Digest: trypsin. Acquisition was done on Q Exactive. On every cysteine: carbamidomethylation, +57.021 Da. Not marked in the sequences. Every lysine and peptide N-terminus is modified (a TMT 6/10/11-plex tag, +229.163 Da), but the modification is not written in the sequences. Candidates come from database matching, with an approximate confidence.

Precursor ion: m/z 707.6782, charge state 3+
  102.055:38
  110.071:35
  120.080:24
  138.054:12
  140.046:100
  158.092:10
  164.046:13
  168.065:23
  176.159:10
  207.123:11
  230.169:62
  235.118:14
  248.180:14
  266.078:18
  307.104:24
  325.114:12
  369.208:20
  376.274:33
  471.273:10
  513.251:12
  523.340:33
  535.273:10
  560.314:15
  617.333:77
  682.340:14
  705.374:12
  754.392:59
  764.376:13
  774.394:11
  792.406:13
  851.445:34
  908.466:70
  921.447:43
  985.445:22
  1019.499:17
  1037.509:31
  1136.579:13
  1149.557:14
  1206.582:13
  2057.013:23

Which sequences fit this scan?
M(+15.99)TGFSSEVEGPHGGTLNR (near certain, 99%)

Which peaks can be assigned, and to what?
mz,ion
617.333,y6
908.466,y9
230.169,cleaved tag
754.392,y7
921.447,b7-CH4SO
102.055,imm(E)
110.071,imm(H)
851.445,y8
1037.509,y10
120.080,imm(F)
985.445,b7
1019.499,y10-H2O
560.314,y5
1149.557,b9-CH4SO
235.118,internal-PH
682.340,b4
1206.582,b10-CH4SO
792.406,b6-CH4SO
1136.579,y11
705.374,b5-CH4SO
207.123,internal-PH-CO
535.273,b3
158.092,y1-NH3
471.273,b3-CH4SO